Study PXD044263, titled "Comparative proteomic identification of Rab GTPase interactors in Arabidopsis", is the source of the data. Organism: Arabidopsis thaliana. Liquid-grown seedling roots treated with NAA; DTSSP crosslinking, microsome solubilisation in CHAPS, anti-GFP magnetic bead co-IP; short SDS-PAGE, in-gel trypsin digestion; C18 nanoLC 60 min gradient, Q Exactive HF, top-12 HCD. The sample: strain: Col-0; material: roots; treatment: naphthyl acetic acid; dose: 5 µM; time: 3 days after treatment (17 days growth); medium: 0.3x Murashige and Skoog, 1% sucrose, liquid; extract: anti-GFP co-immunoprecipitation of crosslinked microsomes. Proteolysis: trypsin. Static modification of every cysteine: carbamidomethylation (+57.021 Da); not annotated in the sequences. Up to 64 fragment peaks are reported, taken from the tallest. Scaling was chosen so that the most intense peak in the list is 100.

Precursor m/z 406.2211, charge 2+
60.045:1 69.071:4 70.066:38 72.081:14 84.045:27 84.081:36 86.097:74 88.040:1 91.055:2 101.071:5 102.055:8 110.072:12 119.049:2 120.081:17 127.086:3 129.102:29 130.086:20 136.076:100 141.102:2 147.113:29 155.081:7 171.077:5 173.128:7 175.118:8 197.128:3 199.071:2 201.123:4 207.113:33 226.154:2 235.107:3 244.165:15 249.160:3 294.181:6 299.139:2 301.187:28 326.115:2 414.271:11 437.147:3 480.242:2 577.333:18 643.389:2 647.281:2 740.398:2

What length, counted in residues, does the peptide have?
It contains 7 residues.

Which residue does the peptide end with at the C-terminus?
Lysine, i.e. K.

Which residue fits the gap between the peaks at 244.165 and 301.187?
Taking the difference yields 57.022, in agreement with glycine (G), residue mass 57.021.

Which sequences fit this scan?
  AYYLGPK (99%)

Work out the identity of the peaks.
[(147.113, "y_1"), (244.165, "y_2"), (301.187, "y_3"), (414.271, "y_4"), (577.333, "y_5"), (740.398, "y_6"), (235.107, "b_2"), (129.102, "y_1-18"), (130.086, "y_1-17"), (226.154, "y_2-18"), (207.113, "a_2"), (127.086, "internal-GP-28"), (155.081, "internal-GP"), (70.066, "P immonium"), (84.081, "K-17 immonium"), (86.097, "L/I immonium"), (136.076, "Y immonium")]